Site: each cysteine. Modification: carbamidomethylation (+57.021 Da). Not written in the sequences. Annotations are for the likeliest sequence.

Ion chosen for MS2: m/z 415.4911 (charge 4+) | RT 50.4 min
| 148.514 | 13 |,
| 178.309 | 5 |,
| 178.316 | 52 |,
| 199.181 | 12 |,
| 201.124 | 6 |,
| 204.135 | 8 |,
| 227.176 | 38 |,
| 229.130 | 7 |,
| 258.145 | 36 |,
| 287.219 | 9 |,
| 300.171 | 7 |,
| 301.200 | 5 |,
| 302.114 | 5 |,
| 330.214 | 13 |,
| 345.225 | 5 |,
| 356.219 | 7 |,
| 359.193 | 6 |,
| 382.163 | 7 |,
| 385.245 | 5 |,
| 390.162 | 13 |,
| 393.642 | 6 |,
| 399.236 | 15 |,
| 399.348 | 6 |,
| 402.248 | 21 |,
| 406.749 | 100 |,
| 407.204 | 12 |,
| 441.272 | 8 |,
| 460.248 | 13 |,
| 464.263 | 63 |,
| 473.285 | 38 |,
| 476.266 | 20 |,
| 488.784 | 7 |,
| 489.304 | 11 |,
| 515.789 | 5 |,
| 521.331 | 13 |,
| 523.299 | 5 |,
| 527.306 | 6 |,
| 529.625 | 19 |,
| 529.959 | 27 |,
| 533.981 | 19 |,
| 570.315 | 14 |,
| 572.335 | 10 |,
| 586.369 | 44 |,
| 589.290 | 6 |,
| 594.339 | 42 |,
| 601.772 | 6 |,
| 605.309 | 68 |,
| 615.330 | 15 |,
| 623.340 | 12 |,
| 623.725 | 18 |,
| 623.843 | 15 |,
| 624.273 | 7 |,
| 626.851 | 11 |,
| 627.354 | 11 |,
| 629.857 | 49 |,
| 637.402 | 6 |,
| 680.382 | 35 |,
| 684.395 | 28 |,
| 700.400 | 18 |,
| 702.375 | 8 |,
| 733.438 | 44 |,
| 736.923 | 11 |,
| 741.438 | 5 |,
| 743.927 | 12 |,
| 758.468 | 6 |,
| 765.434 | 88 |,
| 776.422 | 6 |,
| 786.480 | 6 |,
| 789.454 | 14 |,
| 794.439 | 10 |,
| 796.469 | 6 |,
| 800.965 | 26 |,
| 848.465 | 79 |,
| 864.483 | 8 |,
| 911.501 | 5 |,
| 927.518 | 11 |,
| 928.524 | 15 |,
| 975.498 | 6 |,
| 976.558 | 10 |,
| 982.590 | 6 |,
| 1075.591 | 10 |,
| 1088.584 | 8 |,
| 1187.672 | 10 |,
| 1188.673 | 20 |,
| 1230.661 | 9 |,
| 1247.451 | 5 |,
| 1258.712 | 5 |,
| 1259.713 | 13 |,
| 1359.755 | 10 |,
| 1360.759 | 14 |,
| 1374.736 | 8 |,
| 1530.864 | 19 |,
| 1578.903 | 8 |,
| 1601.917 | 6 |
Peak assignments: {"y2": 204.135, "y5": 489.304, "y8": 864.483, "y11++": 626.851, "z3": 301.200, "z4": 402.248, "z5": 473.285, "z6": 586.369, "z7": 733.438, "z8": 848.465, "z9": 976.558, "z9++": 488.784, "z10++": 570.315, "c2": 287.219, "c4": 521.331, "c5": 684.395, "c6++": 406.749, "c7": 927.518, "c7++": 464.263, "c9": 1187.672, "c9++": 594.339, "c10": 1258.712, "c10++": 629.857, "c11": 1359.755, "c11++": 680.382, "c12++": 736.923, "c13++": 765.434, "y4-NH3++": 201.124, "z12+H": 1374.736, "y11++ 13C": 627.354, "c11 13C": 1360.759}
Putative peptide: RLHPYKDFIATLGK (confidence 99%)
Modifications: none | Precursor error: +2.9 ppm | Matched intensity: 50% | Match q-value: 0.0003 | Residues the ladder does not order: R1-L2

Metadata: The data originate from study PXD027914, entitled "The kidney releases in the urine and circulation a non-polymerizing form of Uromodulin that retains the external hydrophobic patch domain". The sample derives from Homo sapiens. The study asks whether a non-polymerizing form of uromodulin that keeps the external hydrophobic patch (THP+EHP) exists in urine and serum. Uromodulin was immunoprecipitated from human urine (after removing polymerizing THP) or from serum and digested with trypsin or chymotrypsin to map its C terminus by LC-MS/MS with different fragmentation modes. Conditions of this sample: method: Orbitrap Fusion Lumos, trypsin digest, EThcD. The peptides result from digestion with trypsin. Frag. method: EThcD.